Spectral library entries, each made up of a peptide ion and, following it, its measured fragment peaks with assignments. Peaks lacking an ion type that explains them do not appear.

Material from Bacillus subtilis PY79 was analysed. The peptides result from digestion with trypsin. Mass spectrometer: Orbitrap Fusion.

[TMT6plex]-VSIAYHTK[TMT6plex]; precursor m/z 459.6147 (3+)
110.071 ... 876 <immonium H>
136.076 ... 424 <immonium Y>
230.170 ... 999 <cleaved tag>
239.114 ... 53 <int(HT)>
301.130 ... 61 <int(YH)>
301.244 ... 122 <a1>
329.239 ... 210 <b1>
376.277 ... 545 <y1>
388.277 ... 42 <a2>
398.261 ... 76 <b2-H2O>
416.272 ... 626 <b2>
477.325 ... 844 <y2>
501.361 ... 259 <a3>
511.345 ... 132 <b3-H2O>
529.356 ... 676 <b3>
572.398 ... 116 <a4>
596.373 ... 345 <y3-H2O>
600.394 ... 997 <b4>
614.384 ... 278 <y3>
735.463 ... 158 <a5>
763.458 ... 207 <b5>
777.448 ... 46 <y4>
ID confidence: firm

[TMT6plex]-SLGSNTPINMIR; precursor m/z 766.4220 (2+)
158.093 ... 50 <y1-NH3>
175.119 ... 285 <y1>
230.171 ... 999 <cleaved tag>
271.177 ... 52 <y2-NH3>
317.203 ... 225 <b1>
402.292 ... 57 <a2>
430.288 ... 70 <b2>
487.309 ... 69 <b3>
516.262 ... 62 <y4-NH3>
574.343 ... 81 <b4>
660.390 ... 51 <a5>
688.386 ... 237 <b5>
726.398 ... 94 <y6-NH3>
743.426 ... 167 <y6>
761.439 ... 91 <a6>
771.422 ... 117 <b6-H2O>
789.433 ... 356 <b6>
999.569 ... 64 <b8>
1102.571 ... 188 <y10>
1113.614 ... 107 <b9>
1215.655 ... 159 <y11>
1531.851 ... 995 <parent>
ID confidence: good

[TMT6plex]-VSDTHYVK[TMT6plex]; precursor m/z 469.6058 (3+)
110.071 ... 865 <immonium H>
136.076 ... 186 <immonium Y>
230.171 ... 758 <cleaved tag>
301.244 ... 74 <a1>
329.239 ... 114 <b1>
376.277 ... 659 <y1>
385.207 ... 82 <b5²⁺>
416.271 ... 67 <b2>
475.345 ... 580 <y2>
531.299 ... 999 <b3>
604.352 ... 137 <a4>
614.337 ... 193 <b4-H2O>
632.347 ... 647 <b4>
638.409 ... 538 <y3>
741.410 ... 227 <a5>
769.407 ... 55 <b5>
775.470 ... 52 <y4>
ID confidence: firm